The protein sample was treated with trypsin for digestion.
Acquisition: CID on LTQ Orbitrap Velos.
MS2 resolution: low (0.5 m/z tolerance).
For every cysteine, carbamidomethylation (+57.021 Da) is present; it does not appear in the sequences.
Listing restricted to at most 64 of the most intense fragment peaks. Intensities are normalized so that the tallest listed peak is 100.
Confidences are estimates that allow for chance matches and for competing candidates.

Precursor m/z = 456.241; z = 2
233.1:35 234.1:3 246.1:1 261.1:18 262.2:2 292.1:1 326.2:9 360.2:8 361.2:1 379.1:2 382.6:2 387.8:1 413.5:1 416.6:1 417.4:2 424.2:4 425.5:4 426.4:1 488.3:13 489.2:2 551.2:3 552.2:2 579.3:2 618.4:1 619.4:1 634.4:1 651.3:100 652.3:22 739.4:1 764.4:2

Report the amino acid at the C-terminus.
R, arginine.

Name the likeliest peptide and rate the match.
FIYQNAR (confident)

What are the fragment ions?
233.1 = a2, 261.1 = b2, 326.2 = y5^2, 360.2 = y3, 361.2 = y3 13C, 424.2 = b3, 488.3 = y4, 489.2 = y4 13C, 651.3 = y5, 652.3 = y5 13C

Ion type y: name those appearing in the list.
y3, y4 and y5.